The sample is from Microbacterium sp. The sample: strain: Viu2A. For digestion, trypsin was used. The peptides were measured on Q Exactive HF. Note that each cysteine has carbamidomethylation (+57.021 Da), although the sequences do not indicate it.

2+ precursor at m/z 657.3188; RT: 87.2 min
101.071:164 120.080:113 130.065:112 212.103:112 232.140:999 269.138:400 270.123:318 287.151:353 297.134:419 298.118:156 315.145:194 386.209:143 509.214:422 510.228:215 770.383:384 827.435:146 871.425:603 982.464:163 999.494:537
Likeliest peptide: QWQTLFYDGR [99%]
PTMs: none
Elemental formula: C61H84N16O17
Monoisotopic mass: 1312.6200 Da
Precursor mass error: +2.3 ppm
Explained intensity: 72%
Bond coverage: 5 of 9
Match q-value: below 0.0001
Precursor neutral mass: 1312.623 Da
Stretches of unproven order: Q1-W2, L5-F6, Y7-D8, G9-R10
Peak labels:
101.07 → a1
120.08 → immonium F
232.14 → y2
287.15 → a2
297.13 → b2-H2O
298.12 → b2-NH3
315.15 → b2
510.23 → y4
770.38 → y6
871.43 → y7
982.46 → y8-NH3
999.49 → y8